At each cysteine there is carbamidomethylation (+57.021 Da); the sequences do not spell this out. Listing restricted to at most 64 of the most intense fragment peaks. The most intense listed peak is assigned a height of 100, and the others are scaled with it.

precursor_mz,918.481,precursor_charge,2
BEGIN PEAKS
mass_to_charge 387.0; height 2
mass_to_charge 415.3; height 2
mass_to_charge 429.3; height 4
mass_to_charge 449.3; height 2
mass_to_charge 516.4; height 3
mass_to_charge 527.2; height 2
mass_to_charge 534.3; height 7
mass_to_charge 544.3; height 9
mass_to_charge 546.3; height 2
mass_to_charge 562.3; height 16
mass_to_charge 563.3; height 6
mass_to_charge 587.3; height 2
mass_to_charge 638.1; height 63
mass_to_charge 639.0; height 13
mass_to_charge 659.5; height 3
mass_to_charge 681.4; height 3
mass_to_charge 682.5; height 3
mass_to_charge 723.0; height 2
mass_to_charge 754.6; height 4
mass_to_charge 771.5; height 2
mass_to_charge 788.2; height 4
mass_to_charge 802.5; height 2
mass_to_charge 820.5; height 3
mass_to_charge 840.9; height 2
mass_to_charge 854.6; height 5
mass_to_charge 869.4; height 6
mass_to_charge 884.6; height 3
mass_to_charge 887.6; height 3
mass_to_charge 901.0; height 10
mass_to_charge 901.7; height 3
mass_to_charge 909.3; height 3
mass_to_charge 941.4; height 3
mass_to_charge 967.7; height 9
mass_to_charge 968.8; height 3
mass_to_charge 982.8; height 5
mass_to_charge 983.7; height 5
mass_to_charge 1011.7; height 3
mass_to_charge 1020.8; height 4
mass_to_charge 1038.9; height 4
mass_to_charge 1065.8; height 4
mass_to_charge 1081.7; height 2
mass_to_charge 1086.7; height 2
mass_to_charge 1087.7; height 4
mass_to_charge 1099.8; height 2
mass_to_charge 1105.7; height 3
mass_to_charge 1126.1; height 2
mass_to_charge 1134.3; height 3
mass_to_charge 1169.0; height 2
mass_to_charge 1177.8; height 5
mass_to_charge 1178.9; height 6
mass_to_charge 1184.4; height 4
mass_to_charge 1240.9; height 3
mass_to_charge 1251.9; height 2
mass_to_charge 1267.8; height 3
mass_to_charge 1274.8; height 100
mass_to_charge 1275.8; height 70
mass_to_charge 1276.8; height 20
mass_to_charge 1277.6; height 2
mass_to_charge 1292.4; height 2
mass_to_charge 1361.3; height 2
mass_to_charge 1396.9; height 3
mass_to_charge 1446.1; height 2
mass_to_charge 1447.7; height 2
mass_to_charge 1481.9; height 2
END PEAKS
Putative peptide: FDEGLPPILTALEVQGH
Certainty: near certain, 99%
Modifications: none | Chemical formula: C84H130N20O26 | Calculated mass: 1834.9465 Da | Neutral mass: 1834.947 Da
Interpreted peaks:
BEGIN PEAKS
mass_to_charge 387.0; height 2; assignment ?
mass_to_charge 415.3; height 2; assignment ?
mass_to_charge 429.3; height 4; assignment ?
mass_to_charge 449.3; height 2; assignment b4
mass_to_charge 516.4; height 3; assignment ?
mass_to_charge 527.2; height 2; assignment ?
mass_to_charge 534.3; height 7; assignment a5
mass_to_charge 544.3; height 9; assignment b5-H2O
mass_to_charge 546.3; height 2; assignment ?
mass_to_charge 562.3; height 16; assignment b5
mass_to_charge 563.3; height 6; assignment b5 isotope
mass_to_charge 587.3; height 2; assignment ?
mass_to_charge 638.1; height 63; assignment y12++
mass_to_charge 639.0; height 13; assignment ?
mass_to_charge 659.5; height 3; assignment b6
mass_to_charge 681.4; height 3; assignment ?
mass_to_charge 682.5; height 3; assignment ?
mass_to_charge 723.0; height 2; assignment ?
mass_to_charge 754.6; height 4; assignment ?
mass_to_charge 771.5; height 2; assignment ?
mass_to_charge 788.2; height 4; assignment ?
mass_to_charge 802.5; height 2; assignment ?
mass_to_charge 820.5; height 3; assignment ?
mass_to_charge 840.9; height 2; assignment ?
mass_to_charge 854.6; height 5; assignment y8
mass_to_charge 869.4; height 6; assignment b8
mass_to_charge 884.6; height 3; assignment ?
mass_to_charge 887.6; height 3; assignment ?
mass_to_charge 901.0; height 10; assignment ?
mass_to_charge 901.7; height 3; assignment ?
mass_to_charge 909.3; height 3; assignment ?
mass_to_charge 941.4; height 3; assignment ?
mass_to_charge 967.7; height 9; assignment y9
mass_to_charge 968.8; height 3; assignment y9 isotope
mass_to_charge 982.8; height 5; assignment b9
mass_to_charge 983.7; height 5; assignment ?
mass_to_charge 1011.7; height 3; assignment ?
mass_to_charge 1020.8; height 4; assignment ?
mass_to_charge 1038.9; height 4; assignment ?
mass_to_charge 1065.8; height 4; assignment b10-H2O
mass_to_charge 1081.7; height 2; assignment ?
mass_to_charge 1086.7; height 2; assignment ?
mass_to_charge 1087.7; height 4; assignment ?
mass_to_charge 1099.8; height 2; assignment ?
mass_to_charge 1105.7; height 3; assignment ?
mass_to_charge 1126.1; height 2; assignment ?
mass_to_charge 1134.3; height 3; assignment ?
mass_to_charge 1169.0; height 2; assignment ?
mass_to_charge 1177.8; height 5; assignment y11
mass_to_charge 1178.9; height 6; assignment ?
mass_to_charge 1184.4; height 4; assignment ?
mass_to_charge 1240.9; height 3; assignment ?
mass_to_charge 1251.9; height 2; assignment ?
mass_to_charge 1267.8; height 3; assignment b12
mass_to_charge 1274.8; height 100; assignment y12
mass_to_charge 1275.8; height 70; assignment y12 isotope
mass_to_charge 1276.8; height 20; assignment ?
mass_to_charge 1277.6; height 2; assignment ?
mass_to_charge 1292.4; height 2; assignment ?
mass_to_charge 1361.3; height 2; assignment ?
mass_to_charge 1396.9; height 3; assignment b13
mass_to_charge 1446.1; height 2; assignment ?
mass_to_charge 1447.7; height 2; assignment ?
mass_to_charge 1481.9; height 2; assignment ?
END PEAKS

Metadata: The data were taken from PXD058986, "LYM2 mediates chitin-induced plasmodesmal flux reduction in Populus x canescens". Sample species: Populus tremula x Populus alba. The sample: strain: INRA 717-1B4; material: leaf; extract: chitin bead affinity pull-down, SDS-PAGE gel slice in-gel tryptic digest. Peptides were generated by digestion with trypsin. The data come from LTQ Orbitrap Velos. Expect fragment mass errors of up to 0.5 m/z.